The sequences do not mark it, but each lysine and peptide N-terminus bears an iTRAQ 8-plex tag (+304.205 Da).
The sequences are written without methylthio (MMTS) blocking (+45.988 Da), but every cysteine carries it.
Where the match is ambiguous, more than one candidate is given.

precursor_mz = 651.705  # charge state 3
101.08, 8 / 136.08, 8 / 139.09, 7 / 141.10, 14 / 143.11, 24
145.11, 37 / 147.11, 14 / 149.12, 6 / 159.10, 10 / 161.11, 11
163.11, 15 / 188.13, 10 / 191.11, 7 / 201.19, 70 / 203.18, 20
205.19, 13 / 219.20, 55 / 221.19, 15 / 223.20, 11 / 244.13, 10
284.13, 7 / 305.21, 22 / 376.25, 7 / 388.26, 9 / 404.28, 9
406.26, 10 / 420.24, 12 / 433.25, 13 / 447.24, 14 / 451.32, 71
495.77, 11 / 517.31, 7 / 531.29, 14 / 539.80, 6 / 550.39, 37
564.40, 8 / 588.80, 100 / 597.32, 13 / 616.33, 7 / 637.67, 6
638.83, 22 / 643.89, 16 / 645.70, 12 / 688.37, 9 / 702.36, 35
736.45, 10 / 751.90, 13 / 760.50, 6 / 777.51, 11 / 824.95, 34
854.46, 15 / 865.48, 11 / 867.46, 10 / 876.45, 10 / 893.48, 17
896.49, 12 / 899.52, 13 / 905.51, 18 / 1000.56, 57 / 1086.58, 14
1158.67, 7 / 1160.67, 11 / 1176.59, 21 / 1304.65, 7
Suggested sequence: DRGPYPADQVVK
ID confidence: 99%
Monoisotopic mass: 1952.0941 Da; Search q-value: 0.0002
Interpreted peaks: 136.08 = imm. Y; 284.13 = int. PAD; 305.21 = cleaved tag; 420.24 = b1; 447.24 = b5^2+; 451.32 = y1; 495.77 = b6^2+; 531.29 = b7^2+; 550.39 = y2; 588.80 = b8^2+; 616.33 = b3-NH3; 645.70 = precursor-H2O^3+; 702.36 = b10^2+; 751.90 = b11^2+; 760.50 = y4-NH3; 777.51 = y4; 865.48 = a5; 876.45 = b5-NH3; 893.48 = b5; 1176.59 = b8; 1304.65 = b9

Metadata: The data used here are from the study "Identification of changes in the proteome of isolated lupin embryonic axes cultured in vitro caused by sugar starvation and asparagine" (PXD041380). Species in the dataset: Lupinus albus and Lupinus mutabilis. Sample conditions: material: embryonic axes; time: 96 h in vitro culture; medium: Heller medium. Protease used: trypsin. Instrument | Q Exactive.